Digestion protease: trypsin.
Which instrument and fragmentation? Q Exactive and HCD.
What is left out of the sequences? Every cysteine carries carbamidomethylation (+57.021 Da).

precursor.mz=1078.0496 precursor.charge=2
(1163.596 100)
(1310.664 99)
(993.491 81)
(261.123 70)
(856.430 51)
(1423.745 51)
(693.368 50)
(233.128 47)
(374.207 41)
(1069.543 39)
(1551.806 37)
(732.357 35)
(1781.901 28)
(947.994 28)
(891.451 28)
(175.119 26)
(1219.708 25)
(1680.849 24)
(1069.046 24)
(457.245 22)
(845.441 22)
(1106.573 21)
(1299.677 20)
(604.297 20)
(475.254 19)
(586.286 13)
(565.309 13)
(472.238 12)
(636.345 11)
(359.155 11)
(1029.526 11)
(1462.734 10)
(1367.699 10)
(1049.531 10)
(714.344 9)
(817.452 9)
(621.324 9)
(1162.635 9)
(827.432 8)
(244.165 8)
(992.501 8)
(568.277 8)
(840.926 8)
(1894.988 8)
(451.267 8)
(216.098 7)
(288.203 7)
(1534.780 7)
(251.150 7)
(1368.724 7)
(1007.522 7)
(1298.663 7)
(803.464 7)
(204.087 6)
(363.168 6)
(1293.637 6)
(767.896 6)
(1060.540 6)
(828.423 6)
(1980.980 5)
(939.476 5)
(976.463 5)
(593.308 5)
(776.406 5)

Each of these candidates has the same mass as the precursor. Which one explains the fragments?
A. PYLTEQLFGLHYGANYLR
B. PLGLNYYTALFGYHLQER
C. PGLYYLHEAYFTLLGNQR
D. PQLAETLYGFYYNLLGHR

Option A. Matched ions (b and y): 32 for A, 8 for B, 4 for C and 3 for D.

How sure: 0.99
Fragment annotation: 175.119 (y1) | 233.128 (a2) | 251.150 (internal-LH) | 261.123 (b2) | 288.203 (y2) | 359.155 (internal-TEQ) | 374.207 (b3) | 451.267 (y3) | 457.245 (b4-H2O) | 472.238 (internal-LTEQ) | 475.254 (b4) | 565.309 (y4) | 586.286 (b5-H2O) | 604.297 (b5) | 636.345 (y5) | 693.368 (y6) | 714.344 (b6-H2O) | 732.357 (b6) | 767.896 (y13-NH3²⁺) | 776.406 (y13²⁺) | 827.432 (b7-H2O) | 840.926 (y14²⁺) | 845.441 (b7) | 856.430 (y7) | 891.451 (y15²⁺) | 939.476 (y16-NH3²⁺) | 947.994 (y16²⁺) | 976.463 (y8-NH3) | 992.501 (b8) | 993.491 (y8) | 1029.526 (y17²⁺) | 1049.531 (b9) | 1069.046 (p-H2O²⁺) | 1069.543 (p-NH3²⁺) | 1106.573 (y9) | 1163.596 (y10) | 1293.637 (y11-NH3) | 1299.677 (b11) | 1310.664 (y11) | 1423.745 (y12) | 1462.734 (b12) | 1534.780 (y13-NH3) | 1551.806 (y13) | 1680.849 (y14) | 1781.901 (y15) | 1894.988 (y16) | 1980.980 (b17)